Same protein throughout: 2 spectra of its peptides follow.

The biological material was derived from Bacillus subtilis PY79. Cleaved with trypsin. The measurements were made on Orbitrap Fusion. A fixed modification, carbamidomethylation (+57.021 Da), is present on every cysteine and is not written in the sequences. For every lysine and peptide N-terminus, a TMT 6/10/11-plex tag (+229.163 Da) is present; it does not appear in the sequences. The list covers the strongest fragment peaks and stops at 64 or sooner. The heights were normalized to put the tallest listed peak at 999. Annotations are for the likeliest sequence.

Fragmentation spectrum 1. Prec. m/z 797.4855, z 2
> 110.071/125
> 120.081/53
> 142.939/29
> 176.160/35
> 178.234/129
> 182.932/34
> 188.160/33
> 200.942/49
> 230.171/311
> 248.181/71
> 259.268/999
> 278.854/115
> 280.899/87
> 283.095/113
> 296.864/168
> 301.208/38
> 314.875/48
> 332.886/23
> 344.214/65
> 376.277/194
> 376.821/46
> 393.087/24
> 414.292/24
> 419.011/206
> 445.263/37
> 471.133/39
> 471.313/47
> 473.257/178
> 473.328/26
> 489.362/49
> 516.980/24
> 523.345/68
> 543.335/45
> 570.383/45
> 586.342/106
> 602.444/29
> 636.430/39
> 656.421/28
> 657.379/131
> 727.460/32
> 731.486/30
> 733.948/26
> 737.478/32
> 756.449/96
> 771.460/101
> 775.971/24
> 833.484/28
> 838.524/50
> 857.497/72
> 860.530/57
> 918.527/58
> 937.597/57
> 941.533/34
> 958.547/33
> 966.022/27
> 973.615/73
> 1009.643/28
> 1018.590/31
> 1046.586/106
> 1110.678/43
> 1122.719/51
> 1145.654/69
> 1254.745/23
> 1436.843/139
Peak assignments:
y1 376.277
y2 523.345
y3 636.430
y4 737.478
y5 838.524
y6 937.597
b1 344.214
b2 473.257
b3 586.342
b4 657.379
b5 756.449
b6 857.497
b7 958.547
a2 445.263
Imm-F 120.081
tag ion 230.171
Suggested sequence: NELAVTTLFK, probability 99%

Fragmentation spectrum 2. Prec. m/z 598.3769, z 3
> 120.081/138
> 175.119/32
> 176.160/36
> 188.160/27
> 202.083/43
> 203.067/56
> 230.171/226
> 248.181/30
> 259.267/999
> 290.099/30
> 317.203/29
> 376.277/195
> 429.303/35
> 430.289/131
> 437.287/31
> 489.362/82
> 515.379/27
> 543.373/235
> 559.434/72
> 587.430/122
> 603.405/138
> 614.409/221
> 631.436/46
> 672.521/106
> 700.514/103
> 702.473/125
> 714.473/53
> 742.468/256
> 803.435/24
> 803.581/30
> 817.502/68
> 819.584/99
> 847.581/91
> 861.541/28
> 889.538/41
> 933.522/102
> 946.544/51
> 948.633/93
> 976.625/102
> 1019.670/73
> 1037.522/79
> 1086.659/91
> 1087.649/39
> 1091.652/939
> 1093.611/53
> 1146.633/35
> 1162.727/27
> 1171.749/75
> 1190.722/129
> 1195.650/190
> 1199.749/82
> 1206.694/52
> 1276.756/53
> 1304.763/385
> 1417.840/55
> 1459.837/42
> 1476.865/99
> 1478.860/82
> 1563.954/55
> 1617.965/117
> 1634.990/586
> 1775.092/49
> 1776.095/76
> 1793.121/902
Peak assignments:
y1 376.277
y2 489.362
y3 603.405
y4 702.473
y5 817.502
y6 946.544
y7 1093.611
y8 1206.694
b1 587.430
b2 700.514
b3 847.581
b4 976.625
b5 1091.652
b6 1190.722
b7 1304.763
b8 1417.840
a1 559.434
a2 672.521
a3 819.584
a4 948.633
a6 1162.727
parent 1793.121
Imm-F 120.081
tag ion 230.171
Suggested sequence: KLFEDVNIK, probability 99%

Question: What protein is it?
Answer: Uncharacterized ABC transporter ATP-binding protein YkpA (ykpA, O31716).

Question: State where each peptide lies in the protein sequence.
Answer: KLFEDVNIK (15-23), NELAVTTLFK (354-363).

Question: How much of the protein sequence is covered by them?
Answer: That is 19 of 540 residues, so 4%.